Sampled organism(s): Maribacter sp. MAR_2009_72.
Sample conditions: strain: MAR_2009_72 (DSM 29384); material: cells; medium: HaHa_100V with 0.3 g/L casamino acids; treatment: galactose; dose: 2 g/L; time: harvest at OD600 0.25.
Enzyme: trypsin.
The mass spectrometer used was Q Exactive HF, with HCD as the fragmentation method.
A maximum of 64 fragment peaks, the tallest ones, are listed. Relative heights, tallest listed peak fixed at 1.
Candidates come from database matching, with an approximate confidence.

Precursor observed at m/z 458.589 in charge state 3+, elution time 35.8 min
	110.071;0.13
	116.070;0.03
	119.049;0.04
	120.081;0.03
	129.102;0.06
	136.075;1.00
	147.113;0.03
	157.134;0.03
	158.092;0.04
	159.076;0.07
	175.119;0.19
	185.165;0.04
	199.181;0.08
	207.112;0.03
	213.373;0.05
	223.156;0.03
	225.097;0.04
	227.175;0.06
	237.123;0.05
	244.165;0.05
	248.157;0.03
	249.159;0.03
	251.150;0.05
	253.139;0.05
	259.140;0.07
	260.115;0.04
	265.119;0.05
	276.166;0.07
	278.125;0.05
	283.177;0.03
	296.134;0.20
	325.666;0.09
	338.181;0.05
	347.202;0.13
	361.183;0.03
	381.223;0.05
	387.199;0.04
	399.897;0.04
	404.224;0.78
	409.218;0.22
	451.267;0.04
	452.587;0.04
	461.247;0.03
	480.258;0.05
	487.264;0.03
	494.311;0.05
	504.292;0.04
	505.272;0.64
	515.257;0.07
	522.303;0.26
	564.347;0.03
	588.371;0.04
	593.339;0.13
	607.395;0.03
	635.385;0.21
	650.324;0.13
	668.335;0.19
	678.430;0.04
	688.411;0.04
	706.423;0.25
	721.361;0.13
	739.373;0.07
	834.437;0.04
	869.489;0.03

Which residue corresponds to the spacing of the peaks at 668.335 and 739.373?
The peaks are 71.038 apart, matching alanine (A) with residue mass 71.037.

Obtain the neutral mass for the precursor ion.
Mass (neutral) 1372.745 Da, computed as (m/z − 1.00728) × 3.

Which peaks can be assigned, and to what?
175.119 = y1 +R, 276.166 = y2 +T, 347.202 = y3 +A, 404.224 = y4 +G, 505.272 = y5 +T, 253.139 = y5 2+, 668.335 = y6 +Y, 739.373 = y7 +A, 159.076 = b2 +AS, 296.134 = b3 +H, 409.218 = b4 +I, 522.303 = b5 +L, 635.385 = b6 +L, 706.423 = b7 +A, 869.489 = b8 +Y, 158.092 = y1-NH3, 259.140 = y2-NH3, 387.199 = y4-NH3, 487.264 = y5-H2O, 650.324 = y6-H2O, 325.666 = y6-H2O 2+, 721.361 = y7-H2O, 361.183 = y7-H2O 2+, 834.437 = y8-H2O, 278.125 = b3-H2O, 504.292 = b5-H2O, 688.411 = b7-H2O, 381.223 = a4, 494.311 = a5, 607.395 = a6, 678.430 = a7, 452.587 = prec-H2O 3+, 199.181 = internal IL-CO, 223.156 = internal HI-CO, 225.097 = internal SH, 227.175 = internal IL, 237.123 = internal YT-CO, 251.150 = internal HI, 265.119 = internal YT, 338.181 = internal SHI, 451.267 = internal SHIL, 110.071 = imm. H, 136.075 = imm. Y

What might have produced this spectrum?
1. ASHILLAYTGATR (almost certain)

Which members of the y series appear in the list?
y1, y2, y3, y4, y5, y6 and y7.

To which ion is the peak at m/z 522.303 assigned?
m/z 522.303 is due to b5, that is, the first 5 residues (ASHIL), charge 1+.

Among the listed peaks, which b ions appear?
b2, b3, b4, b5, b6, b7 and b8.

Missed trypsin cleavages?
Missed sites: 0.